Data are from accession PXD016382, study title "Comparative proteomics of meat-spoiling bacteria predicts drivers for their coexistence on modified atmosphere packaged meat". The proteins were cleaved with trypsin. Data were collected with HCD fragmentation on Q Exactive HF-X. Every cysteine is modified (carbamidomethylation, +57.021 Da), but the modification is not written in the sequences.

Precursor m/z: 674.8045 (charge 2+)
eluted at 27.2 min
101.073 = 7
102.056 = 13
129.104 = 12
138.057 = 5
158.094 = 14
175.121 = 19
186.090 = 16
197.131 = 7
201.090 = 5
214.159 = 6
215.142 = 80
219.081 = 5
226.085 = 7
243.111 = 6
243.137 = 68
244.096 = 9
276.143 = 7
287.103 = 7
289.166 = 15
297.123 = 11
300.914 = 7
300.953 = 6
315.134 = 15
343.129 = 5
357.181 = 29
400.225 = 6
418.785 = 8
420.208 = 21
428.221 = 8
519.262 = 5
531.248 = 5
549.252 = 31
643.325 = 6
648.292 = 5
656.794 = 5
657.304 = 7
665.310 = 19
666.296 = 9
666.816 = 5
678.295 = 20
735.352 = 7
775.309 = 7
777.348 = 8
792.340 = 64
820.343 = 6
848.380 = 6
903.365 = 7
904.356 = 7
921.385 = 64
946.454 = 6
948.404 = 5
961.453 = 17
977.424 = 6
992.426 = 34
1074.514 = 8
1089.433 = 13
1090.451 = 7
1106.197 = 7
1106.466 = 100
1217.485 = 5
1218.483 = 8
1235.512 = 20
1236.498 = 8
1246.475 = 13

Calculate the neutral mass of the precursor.
The calculation (m/z − 1.00728) × 2 returns 1347.594 Da.

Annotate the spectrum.
175.121 y1, 289.166 y2, 420.208 y3, 549.252 y4, 678.295 y5, 792.340 y6, 921.385 y7, 992.426 y8, 1106.466 y9, 1235.512 y10, 243.137 b2, 357.181 b3, 428.221 b4, 158.094 y1-NH3, 775.309 y6-NH3, 904.356 y7-NH3, 1089.433 y9-NH3, 1218.483 y10-NH3, 215.142 a2, 400.225 a4, 186.090 internal NA, 201.090 internal AE, 226.085 internal EN-H2O, 244.096 internal EN, 297.123 internal ENA-H2O, 315.134 internal ENA, 102.056 immonium E

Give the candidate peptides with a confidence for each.
* IENAENEEMNR: near certain, 99%